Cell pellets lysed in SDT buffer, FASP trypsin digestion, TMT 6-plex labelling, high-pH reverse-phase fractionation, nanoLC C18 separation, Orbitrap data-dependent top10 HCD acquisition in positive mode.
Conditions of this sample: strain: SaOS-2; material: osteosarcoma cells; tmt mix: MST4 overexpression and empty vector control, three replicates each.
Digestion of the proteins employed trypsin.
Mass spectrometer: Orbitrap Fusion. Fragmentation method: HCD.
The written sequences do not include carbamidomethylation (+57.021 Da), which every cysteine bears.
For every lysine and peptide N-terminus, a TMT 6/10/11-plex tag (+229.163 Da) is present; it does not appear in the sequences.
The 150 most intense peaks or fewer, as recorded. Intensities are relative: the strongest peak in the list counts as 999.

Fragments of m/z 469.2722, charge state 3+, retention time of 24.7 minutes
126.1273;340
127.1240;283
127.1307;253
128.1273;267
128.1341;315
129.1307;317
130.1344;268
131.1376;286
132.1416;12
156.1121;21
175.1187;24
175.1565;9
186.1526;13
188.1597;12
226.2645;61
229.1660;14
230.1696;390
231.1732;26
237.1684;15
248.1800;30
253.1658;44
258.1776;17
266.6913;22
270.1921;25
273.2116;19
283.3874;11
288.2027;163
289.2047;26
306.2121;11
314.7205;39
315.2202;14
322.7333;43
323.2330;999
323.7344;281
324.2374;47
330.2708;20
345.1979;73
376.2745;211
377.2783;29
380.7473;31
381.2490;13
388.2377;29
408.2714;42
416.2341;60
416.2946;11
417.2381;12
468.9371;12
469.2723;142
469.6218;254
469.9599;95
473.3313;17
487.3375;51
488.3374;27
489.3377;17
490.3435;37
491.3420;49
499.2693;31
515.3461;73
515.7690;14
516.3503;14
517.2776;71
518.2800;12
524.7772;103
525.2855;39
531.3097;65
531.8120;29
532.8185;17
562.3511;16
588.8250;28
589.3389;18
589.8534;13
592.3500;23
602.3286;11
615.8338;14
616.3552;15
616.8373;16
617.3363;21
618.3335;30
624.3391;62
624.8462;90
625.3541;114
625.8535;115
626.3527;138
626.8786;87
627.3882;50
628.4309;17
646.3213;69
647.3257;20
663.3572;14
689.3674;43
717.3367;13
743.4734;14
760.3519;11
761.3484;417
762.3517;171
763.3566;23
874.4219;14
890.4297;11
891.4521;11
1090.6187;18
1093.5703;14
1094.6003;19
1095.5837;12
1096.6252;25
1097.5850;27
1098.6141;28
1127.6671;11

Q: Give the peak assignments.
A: 376.27 is y1, 266.69 is y2 2+, 323.23 is y3 2+, 380.75 is y4 2+, 531.31 is y7 2+, 345.20 is b1, 416.23 is b2, 517.28 is b3, 646.32 is b4, 761.35 is b5, 874.42 is b6, 515.77 is b7 2+, 515.35 is y2-NH3, 258.18 is y2-NH3 2+, 628.43 is y3-NH3, 314.72 is y3-NH3 2+, 499.27 is b3-H2O, 388.24 is a2, 469.27 is precursor 3+, 270.19 is int(LR), 230.17 is intact tag, 126.13 is reporter ion, 127.12 is reporter ion, 127.13 is reporter ion, 128.13 is reporter ion, 128.13 is reporter ion, 129.13 is reporter ion, 130.13 is reporter ion, 131.14 is reporter ion, 132.14 is reporter ion isotope, 231.17 is intact tag isotope, 315.22 is y3-NH3 2+ isotope, 323.73 is y3 2+ isotope, 324.24 is y3 2+ 2nd isotope, 377.28 is y1 isotope, 381.25 is y4 2+ isotope, 417.24 is b2 isotope, 516.35 is y2-NH3 isotope, 518.28 is b3 isotope, 531.81 is y7 2+ isotope, 647.33 is b4 isotope, 762.35 is b5 isotope, 763.36 is b5 2nd isotope

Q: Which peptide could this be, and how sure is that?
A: DATEDLRK
Confidence in the match: 0.99
Also possible: none in contention

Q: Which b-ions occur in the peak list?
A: b1, b2, b3, b4, b5, b6 and b7.

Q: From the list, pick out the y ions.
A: y1, y2, y3, y4 and y7.

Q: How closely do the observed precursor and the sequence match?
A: Calculated m/z: 469.2732; error: -2.2 ppm.